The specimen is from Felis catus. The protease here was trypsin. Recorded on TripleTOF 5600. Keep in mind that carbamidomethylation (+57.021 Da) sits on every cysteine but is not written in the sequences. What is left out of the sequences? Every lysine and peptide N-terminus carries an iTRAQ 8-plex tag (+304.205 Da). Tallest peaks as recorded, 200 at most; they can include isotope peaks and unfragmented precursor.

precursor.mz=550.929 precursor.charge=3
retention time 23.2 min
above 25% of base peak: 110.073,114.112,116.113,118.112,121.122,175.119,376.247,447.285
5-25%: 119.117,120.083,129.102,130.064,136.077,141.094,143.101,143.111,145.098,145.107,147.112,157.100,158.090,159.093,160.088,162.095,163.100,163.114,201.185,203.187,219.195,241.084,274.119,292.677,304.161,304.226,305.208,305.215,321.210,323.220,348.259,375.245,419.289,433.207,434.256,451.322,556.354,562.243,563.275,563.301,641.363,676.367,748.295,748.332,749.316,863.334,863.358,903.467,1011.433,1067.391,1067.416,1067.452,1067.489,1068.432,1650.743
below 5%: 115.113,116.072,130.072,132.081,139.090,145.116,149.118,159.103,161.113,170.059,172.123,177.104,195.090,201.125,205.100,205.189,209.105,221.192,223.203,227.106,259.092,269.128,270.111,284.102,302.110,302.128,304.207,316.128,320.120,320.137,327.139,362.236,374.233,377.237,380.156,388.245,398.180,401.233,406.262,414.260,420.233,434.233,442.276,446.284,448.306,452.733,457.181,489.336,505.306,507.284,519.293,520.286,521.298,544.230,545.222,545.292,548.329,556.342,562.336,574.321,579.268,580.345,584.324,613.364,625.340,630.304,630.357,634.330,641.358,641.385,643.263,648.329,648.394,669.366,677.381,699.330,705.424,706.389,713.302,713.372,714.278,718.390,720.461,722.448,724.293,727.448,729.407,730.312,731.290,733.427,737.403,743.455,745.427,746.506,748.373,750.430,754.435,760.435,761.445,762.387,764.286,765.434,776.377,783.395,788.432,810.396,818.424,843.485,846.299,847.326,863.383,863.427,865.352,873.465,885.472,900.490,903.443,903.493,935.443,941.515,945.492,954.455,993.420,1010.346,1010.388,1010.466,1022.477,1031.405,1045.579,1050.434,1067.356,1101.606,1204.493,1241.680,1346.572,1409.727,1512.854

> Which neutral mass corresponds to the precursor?
Evaluating 3 × (m/z − 1.00728) gives 1649.765 Da.

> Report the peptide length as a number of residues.
11 amino acid residues.

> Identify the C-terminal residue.
R (arginine).

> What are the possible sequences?
1. AAHGFDWEEER (99%)

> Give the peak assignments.
- 110.073: imm(H)
- 376.247: b1
- 447.285: b2
- 116.113: tag reporter
- 121.122: tag reporter
- 114.112: tag reporter
- 175.119: y1
- 118.112: tag reporter
- 748.332: y5
- 1067.452: y8
- 304.161: y2
- 159.093: imm(W)
- 158.090: y1-NH3
- 419.289: a2
- 292.677: b3++
- 641.363: b4
- 863.358: y6
- 562.243: y4
- 119.117: tag reporter
- 433.207: y3
- 903.467: b6
- 305.215: intact tag
- 348.259: a1
- 241.084: int EE-H2O
- 556.354: a3
- 195.090: int HG
- 545.222: y4-NH3
- 115.113: tag reporter
- 457.181: int HGFD
- 259.092: int EE
- 209.105: int AH
- 316.128: int WE
- 544.230: y4-H2O
- 788.432: b5
- 1050.434: y8-NH3
- 731.290: y5-NH3
- 730.312: y5-H2O
- 1204.493: y9

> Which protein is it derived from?
Condensin complex subunit 1 (NCAPD2, A0ABI7Y3K3), residues 155 to 165.

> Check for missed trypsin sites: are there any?
None present.